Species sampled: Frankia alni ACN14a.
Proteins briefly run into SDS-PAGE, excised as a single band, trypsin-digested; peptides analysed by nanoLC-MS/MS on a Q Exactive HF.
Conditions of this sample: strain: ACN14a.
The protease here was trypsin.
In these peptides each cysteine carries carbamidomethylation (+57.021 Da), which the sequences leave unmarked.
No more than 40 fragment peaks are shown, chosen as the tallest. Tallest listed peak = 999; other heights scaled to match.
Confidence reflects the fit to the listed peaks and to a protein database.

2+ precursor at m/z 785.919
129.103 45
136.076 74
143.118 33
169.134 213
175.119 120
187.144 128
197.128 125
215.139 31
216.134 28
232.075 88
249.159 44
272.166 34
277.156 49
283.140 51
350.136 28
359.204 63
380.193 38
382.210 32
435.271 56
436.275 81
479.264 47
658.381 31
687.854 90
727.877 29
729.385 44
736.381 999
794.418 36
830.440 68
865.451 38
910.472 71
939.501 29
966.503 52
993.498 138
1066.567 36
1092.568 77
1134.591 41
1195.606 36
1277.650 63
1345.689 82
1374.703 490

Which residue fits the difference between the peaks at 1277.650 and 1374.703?
They sit 97.053 apart, and that matches proline (P) (residue mass 97.053).

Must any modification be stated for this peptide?
None to report.

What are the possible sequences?
VPPGQVYTQIESPR [very strong]

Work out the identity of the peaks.
136.076 [imm(Y)], 169.134 [a(2)], 175.119 [y(1)], 197.128 [b(2)], 283.140 [internal PGQ], 359.204 [y(3)], 380.193 [internal PPGQ], 382.210 [internal PGQV], 479.264 [b(5)], 687.854 [y(12)++], 729.385 [y(6)], 736.381 [y(13)++], 830.440 [y(7)], 993.498 [y(8)], 1066.567 [b(10)-NH3], 1092.568 [y(9)], 1195.606 [b(11)-NH3], 1277.650 [y(11)], 1374.703 [y(12)]
Further peaks fit a co-eluting peptide: ACYQSWSKPNPATATNAGYLR (3+), giving 232.075 [b(2)], 794.418 [y(7)], 865.451 [y(8)], 966.503 [y(9)], 1134.591 [y(11)], 1345.689 [y(13)]